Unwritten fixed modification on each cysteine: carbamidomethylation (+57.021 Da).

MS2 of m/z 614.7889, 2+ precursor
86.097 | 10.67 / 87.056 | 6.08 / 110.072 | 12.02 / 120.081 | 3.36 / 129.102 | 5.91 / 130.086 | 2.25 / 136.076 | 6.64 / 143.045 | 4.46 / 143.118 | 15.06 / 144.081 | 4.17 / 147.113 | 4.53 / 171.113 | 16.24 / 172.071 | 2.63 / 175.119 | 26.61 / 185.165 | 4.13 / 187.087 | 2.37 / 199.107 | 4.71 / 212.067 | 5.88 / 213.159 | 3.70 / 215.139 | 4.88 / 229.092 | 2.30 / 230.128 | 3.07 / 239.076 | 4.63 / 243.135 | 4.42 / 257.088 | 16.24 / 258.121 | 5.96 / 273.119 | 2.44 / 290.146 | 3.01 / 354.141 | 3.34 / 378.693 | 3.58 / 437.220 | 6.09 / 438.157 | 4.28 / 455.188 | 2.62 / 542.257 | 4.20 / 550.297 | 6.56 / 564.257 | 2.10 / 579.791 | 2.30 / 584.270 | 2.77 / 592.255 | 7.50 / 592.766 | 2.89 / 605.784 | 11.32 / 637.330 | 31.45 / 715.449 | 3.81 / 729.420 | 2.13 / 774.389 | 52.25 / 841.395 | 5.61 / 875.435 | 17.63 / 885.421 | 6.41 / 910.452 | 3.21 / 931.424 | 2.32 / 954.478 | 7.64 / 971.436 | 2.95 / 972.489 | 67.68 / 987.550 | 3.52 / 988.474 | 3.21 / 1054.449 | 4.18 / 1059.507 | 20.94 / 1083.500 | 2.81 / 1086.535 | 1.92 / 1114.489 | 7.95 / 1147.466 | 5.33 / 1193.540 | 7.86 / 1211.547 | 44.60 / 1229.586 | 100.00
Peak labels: 175.119 = y(1) +R, 290.146 = y(2) +D, 550.297 = y(4) +IF, 637.330 = y(5) +S, 774.389 = y(6) +H, 875.435 = y(7) +T, 972.489 = y(8) +P, 1086.535 = y(9) +N, 143.045 = b(2) +[+27.9949]-GG, 257.088 = b(3) +N, 354.141 = b(4) +P, 455.188 = b(5) +T, 1054.449 = b(10), 273.119 = y(2)-NH3, 378.693 = y(6)-H2O(2+), 954.478 = y(8)-H2O, 239.076 = b(3)-H2O, 438.157 = b(5)-NH3, 229.092 = a(3), 605.784 = precursor-H2O(2+), 171.113 = int PT-CO, 172.071 = int GN, 199.107 = int PT, 86.097 = imm. L/I, 87.056 = imm. N, 110.072 = imm. H, 120.081 = imm. F
Top hit: [+27.9949]-GGNPTHSIFDR
Est. probability: 85%
Modified residues: formylation on the N-terminus
Chemical formula: C52H77N17O18
Theoretical neutral mass: 1227.5632 Da
Backbone bonds with an ion: 8 of 10
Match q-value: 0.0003
Measured neutral mass: 1227.563 Da

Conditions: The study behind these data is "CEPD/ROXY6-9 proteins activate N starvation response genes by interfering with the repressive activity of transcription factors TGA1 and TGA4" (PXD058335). Sampled organism(s): Arabidopsis thaliana. Sample conditions: strain: Col-0; material: root; treatment: biotin 150 µM, 1 h; extract: streptavidin pull-down of biotinylated proteins. Protease used: trypsin. Mass spectrometer: Q Exactive HF. Charge deconvolution was applied to those fragments whose charge was readable.